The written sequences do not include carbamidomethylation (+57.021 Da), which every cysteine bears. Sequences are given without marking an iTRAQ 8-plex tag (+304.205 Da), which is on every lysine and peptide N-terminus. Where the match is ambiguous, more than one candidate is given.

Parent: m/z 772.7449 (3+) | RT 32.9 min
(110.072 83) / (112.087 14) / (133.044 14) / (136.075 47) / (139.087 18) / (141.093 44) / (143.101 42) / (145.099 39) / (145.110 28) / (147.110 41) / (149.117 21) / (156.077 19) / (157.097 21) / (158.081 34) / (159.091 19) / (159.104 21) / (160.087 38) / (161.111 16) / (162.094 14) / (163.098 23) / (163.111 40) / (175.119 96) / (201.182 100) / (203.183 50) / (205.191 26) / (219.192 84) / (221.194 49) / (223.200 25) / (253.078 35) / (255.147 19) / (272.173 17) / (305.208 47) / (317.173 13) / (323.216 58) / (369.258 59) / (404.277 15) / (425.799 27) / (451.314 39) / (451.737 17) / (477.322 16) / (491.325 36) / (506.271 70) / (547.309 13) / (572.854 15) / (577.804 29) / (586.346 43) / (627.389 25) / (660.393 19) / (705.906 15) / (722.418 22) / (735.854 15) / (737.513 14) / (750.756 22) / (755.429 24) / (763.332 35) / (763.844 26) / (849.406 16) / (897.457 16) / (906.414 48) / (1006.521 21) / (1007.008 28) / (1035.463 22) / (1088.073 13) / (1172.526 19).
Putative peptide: KLMYHEGPMDAYPR
Probability correct: 99%
Modifications: only the fixed ones; Calculated monoisotopic mass: 2315.2016 Da; Precursor mass error: +4.9 ppm; Backbone bonds with an ion: 10 of 13; Residues the ladder does not order: P8-D10, A11-Y12
Peak annotations: 175.119: y(1), 272.173: y(2), 506.271: y(4), 849.406: y(7), 906.414: y(8), 1035.463: y(9), 1172.526: y(10), 737.513: b(1), 369.258: b(1)++, 425.799: b(2)++, 491.325: b(3)++, 572.854: b(4)++, 705.906: b(6)++, 255.147: y(2)-NH3, 897.457: b(10)-NH3++, 110.072: imm H, 112.087: imm R-NH3, 136.075: imm Y

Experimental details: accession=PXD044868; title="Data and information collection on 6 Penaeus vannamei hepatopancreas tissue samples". Source organism: Penaeus vannamei. Sample details: material: hepatopancreas; treatment: white spot syndrome virus infection; time: 12 h post infection. Digestion enzyme: trypsin. MS/MS acquired on Q Exactive HF.